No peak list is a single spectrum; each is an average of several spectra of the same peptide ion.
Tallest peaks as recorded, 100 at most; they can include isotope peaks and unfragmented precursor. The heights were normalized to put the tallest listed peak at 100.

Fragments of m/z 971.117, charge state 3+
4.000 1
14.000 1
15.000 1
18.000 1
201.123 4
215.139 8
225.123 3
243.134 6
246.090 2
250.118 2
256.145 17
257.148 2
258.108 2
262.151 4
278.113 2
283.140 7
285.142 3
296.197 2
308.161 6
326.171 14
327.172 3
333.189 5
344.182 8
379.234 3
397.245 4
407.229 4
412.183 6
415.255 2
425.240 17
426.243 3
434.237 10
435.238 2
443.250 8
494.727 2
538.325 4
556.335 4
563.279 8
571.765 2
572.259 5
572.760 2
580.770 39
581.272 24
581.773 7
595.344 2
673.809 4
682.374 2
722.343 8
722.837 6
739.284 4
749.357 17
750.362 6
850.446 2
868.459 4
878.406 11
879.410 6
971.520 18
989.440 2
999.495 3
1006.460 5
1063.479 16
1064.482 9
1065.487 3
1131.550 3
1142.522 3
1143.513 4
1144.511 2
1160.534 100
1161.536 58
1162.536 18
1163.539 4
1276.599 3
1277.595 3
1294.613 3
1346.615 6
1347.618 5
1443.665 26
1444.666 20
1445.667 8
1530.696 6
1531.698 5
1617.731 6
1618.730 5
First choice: ELTVIGSWMNYSSPWPGQEWETASR
Confidence: 99%
Other possibilities: none found
Share of listed intensity explained: 91%
Bond coverage: 18 of 24
Taxon: Escherichia coli
Residues whose order the peaks leave open: E1-L2, G6-N10, S24-R25
Assigned peaks: [(262.151, "y_2"), (333.189, "y_3"), (434.237, "y_4"), (563.279, "y_5"), (749.357, "y_6"), (878.406, "y_7"), (1006.460, "y_8"), (1063.479, "y_9"), (1160.534, "y_10"), (580.770, "y_10²⁺"), (1346.615, "y_11"), (673.809, "y_11²⁺"), (1443.665, "y_12"), (722.343, "y_12²⁺"), (1530.696, "y_13"), (1617.731, "y_14"), (243.134, "b_2"), (344.182, "b_3"), (443.250, "b_4"), (556.335, "b_5"), (1131.550, "b_10"), (1294.613, "b_11"), (989.440, "y_8-NH3"), (494.727, "y_8-H2O²⁺"), (1142.522, "y_10-H2O"), (1143.513, "y_10-NH3"), (571.765, "y_10-H2O²⁺"), (572.259, "y_10-NH3²⁺"), (225.123, "b_2-H2O"), (326.171, "b_3-H2O"), (425.240, "b_4-H2O"), (538.325, "b_5-H2O"), (595.344, "b_6-H2O"), (682.374, "b_7-H2O"), (868.459, "b_8-H2O"), (999.495, "b_9-H2O"), (1276.599, "b_11-H2O"), (215.139, "a_2"), (415.255, "a_4"), (201.123, "internal TV"), (246.090, "internal MN"), (250.118, "internal NY-CO"), (258.108, "internal QE"), (278.113, "internal NY"), (283.140, "internal PGQ"), (412.183, "internal PGQE"), (327.172, "b_3-H2O M+1"), (426.243, "b_4-H2O M+1"), (435.238, "y_4 M+1"), (572.760, "y_10-NH3²⁺ M+1"), (581.272, "y_10²⁺ M+1"), (581.773, "y_10²⁺ M+2"), (722.837, "y_12²⁺ M+1"), (750.362, "y_6 M+1"), (879.410, "y_7 M+1"), (1064.482, "y_9 M+1"), (1065.487, "y_9 M+2"), (1144.511, "y_10-NH3 M+1"), (1161.536, "y_10 M+1"), (1162.536, "y_10 M+2"), (1163.539, "y_10 M+3"), (1277.595, "b_11-H2O M+1"), (1347.618, "y_11 M+1"), (1444.666, "y_12 M+1"), (1445.667, "y_12 M+2"), (1531.698, "y_13 M+1"), (1618.730, "y_14 M+1")]

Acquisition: Sample from Escherichia coli. The peptide ions were fragmented by HCD.